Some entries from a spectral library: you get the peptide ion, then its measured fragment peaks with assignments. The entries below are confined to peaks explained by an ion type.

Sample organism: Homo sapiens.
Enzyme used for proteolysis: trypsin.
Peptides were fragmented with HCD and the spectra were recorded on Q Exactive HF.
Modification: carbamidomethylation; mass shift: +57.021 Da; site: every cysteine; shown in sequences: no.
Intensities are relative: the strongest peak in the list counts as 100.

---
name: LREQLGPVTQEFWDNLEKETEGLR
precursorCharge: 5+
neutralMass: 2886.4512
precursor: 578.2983
MZ: [120.081,159.092,697.398,527.294,704.348,832.451,345.225,893.521,575.310,169.133,961.487,175.118,640.382,230.078,230.114,652.333,745.364,212.104,594.815,155.082,865.526,474.269,1074.578,499.297,686.352,258.110,197.129,253.166,1303.651,555.280,302.114,818.901]
rel_int: [100.0,77.9,67.3,42.4,39.8,33.2,33.0,30.4,30.1,28.2,28.1,25.2,23.3,22.4,21.6,21.2,19.6,18.5,15.9,15.5,13.2,12.4,12.3,11.7,11.7,10.0,9.9,6.7,6.6,6.1,5.8,5.7]
ion: ["immonium F","immonium W","b6","b4","y6","y7","y3","b8","y5","PV-CO internal","y8","y1","b5","DN internal","TQ internal","y11++","y12++","TQ-H2O internal","y10++","GP internal","a8","y4","y9","a4","y6-H2O","EQ internal","PV internal","b2-NH3","y11","PVTQE internal","WD internal","y13++"]
Confidence: almost certain, 99%

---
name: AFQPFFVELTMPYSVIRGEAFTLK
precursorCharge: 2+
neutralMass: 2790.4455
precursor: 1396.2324
MZ: [1480.817,392.196,1712.907,1611.857,620.307,245.129,1955.036,1223.151,120.081,491.265,347.171,191.118,219.113,1826.000,733.392,738.359,2054.098,837.429,217.134,1278.665,1463.796,276.133,921.518,591.294,1220.695,579.351,966.480,361.245,2445.294,765.418,1034.592,147.113,508.310,260.196]
rel_int: [100.0,37.5,35.3,29.0,26.2,25.8,25.7,22.6,19.8,19.1,18.6,18.0,17.8,16.5,14.2,13.8,13.7,11.4,11.2,9.4,9.0,8.8,8.2,8.0,7.8,6.9,6.8,6.7,6.6,6.6,6.4,5.7,5.7,5.3]
ion: ["y13","PFF internal","y15","y14","PFFVE internal","PF internal","y17","y21++","immonium F","PFFV internal","b3","a2","b2","y16","PFFVEL internal","b6","y18","b7","PF-CO internal","y22-NH3++","y13-NH3","FQ internal","y8","b5","y11","y5","b8","y3","y21","y7","y9","y1","y4","y2"]
Confidence: almost certain, 99%